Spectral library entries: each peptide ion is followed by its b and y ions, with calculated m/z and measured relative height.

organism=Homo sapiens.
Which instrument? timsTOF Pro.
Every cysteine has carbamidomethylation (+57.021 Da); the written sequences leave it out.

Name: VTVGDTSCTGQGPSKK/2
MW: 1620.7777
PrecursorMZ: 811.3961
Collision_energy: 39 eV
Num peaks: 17
275.208 343 y2
357.213 745 b4
362.240 999 y3
459.293 343 y4
472.240 313 b5
516.314 969 y5
573.288 313 b6
660.320 447 b7
701.394 477 y7
802.442 462 y8
962.472 164 y9
1049.504 626 y10
1106.478 581 b11
1150.552 522 y11
1163.500 432 b12
1265.579 626 y12
1322.600 626 y13

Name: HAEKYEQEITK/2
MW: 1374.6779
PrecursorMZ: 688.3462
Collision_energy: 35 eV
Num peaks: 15
248.160 999 y2
338.146 666 b3
361.245 789 y3
490.287 604 y4
618.346 715 y5
629.304 530 b5
747.388 629 y6
758.347 567 b6
886.405 629 b7
910.452 493 y7
1015.448 777 b8
1038.547 136 y8
1128.532 493 b9
1167.589 123 y9
1238.626 271 y10

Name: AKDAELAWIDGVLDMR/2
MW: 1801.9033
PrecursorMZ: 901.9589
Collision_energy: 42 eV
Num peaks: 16
306.159 265 y2
315.166 999 b3
386.203 220 b4
515.246 674 b5
534.270 212 y4
628.330 424 b6
690.360 643 y6
699.367 462 b7
805.387 340 y7
885.446 409 b8
918.471 469 y8
998.531 363 b9
1104.551 76 y9
1113.557 318 b10
1175.588 212 y10
1497.758 76 b14

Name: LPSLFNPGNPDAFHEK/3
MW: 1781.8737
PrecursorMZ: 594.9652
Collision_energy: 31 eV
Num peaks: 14
207.111 999 y3++
298.176 940 b3
413.214 761 y3
422.203 702 y7++
479.225 726 y8++
558.329 131 b5
613.283 369 y11++
631.320 286 y5
672.372 749 b6
743.360 131 y13++
746.347 500 y6
826.446 131 b8
843.400 666 y7
1223.605 119 b12

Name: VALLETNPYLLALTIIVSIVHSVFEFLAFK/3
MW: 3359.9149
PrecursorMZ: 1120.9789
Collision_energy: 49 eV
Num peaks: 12
284.197 274 b3
397.281 495 b4
526.324 575 b5
627.371 619 b6
741.414 999 b7
868.493 239 y15++
1114.614 274 b10
1181.193 371 b22++
1224.641 424 y10
1310.761 539 y23++
1368.783 248 b25++
1482.828 486 y26++

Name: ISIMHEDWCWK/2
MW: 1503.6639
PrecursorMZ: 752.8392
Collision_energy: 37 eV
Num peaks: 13
314.207 554 b3
333.192 297 y2
445.248 999 b4
493.223 648 y3
582.307 635 b5
679.302 446 y4
711.349 432 b6
794.329 635 y5
826.376 635 b7
923.372 283 y6
1060.431 648 y7
1172.486 283 b9
1191.471 567 y8

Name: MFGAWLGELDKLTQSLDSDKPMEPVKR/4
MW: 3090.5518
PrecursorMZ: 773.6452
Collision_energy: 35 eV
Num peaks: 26
279.116 93 b2
303.214 355 y2
336.138 850 b3
407.175 439 b4
428.739 551 y7++
492.787 999 y8++
499.335 392 y4
593.254 215 b5
593.816 551 y10++
628.378 607 y5
706.338 411 b6
759.418 205 y6
763.360 121 b7
815.417 878 y14++
839.419 486 b15++
856.471 224 y7
865.941 616 y15++
892.402 112 b8
895.961 383 b16++
922.483 215 y16++
984.566 131 y8
1044.044 252 y18++
1100.586 654 y19++
1165.107 514 y20++
1193.618 541 y21++
1250.160 103 y22++

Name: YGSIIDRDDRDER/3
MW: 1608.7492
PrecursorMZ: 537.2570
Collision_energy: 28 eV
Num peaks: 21
221.092 568 b2
288.148 447 y4++
304.162 756 y2
308.124 182 b3
345.662 999 y5++
419.188 127 y3
481.226 177 y7++
534.292 138 b5
538.739 414 y8++
575.290 215 y4
595.281 204 y9++
596.291 491 b10++
649.319 166 b6
653.805 270 b11++
690.317 149 y5
695.339 292 y11++
718.326 232 b12++
723.850 392 y12++
805.344 144 y6
805.420 61 b7
920.447 453 b8

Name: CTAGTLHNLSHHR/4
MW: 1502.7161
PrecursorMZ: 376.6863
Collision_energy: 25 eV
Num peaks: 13
262.086 299 b2
312.178 435 y2
390.144 156 b4
449.237 177 y3
450.731 639 y7++
491.192 306 b5
507.273 292 y8++
528.251 102 b10++
536.269 999 y4
649.353 421 y5
741.335 231 b7
763.396 564 y6
900.455 686 y7

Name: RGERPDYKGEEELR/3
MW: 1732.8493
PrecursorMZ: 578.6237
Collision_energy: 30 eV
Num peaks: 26
250.140 259 b4++
288.203 951 y2
343.172 480 b3
356.180 836 b6++
417.246 509 y3
437.712 586 b7++
499.274 423 b4
501.759 365 b8++
512.259 96 y8++
546.288 480 y4
569.772 480 y9++
594.791 692 b10++
596.326 346 b5
618.299 500 y10++
659.313 336 b11++
675.331 96 y5
696.349 413 y11++
711.353 557 b6
723.834 701 b12++
732.352 932 y6
780.376 682 b13++
789.381 999 y13++
860.447 106 y7
874.417 211 b7
1023.511 864 y8
1235.590 288 y10